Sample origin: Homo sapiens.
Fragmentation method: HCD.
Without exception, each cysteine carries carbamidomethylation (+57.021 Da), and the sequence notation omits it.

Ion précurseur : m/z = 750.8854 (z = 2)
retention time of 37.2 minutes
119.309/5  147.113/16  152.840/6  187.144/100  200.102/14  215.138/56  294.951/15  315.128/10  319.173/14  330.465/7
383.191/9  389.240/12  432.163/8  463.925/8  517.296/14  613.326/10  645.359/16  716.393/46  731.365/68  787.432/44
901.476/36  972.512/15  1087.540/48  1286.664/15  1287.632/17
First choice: TLAQDANAAQQELK - firm, 99%
Share of listed intensity explained: 70%; Bond coverage: 10 of 13; Source protein: General transcription factor 3C polypeptide 3 (GTF3C3, Q9Y5Q9); Organism: Homo sapiens; Order taken from the database: T1-L2, A3-Q4, E12-L13
Assignments:
| m/z | ion |
|---|---|
| 147.113 | y1 |
| 187.144 | a2 |
| 200.102 | int. AQ |
| 215.138 | b2 |
| 315.128 | int. AQD |
| 389.240 | y3 |
| 517.296 | y4 |
| 645.359 | y5 |
| 716.393 | y6 |
| 787.432 | y7 |
| 901.476 | y8 |
| 972.512 | y9 |
| 1087.540 | y10 |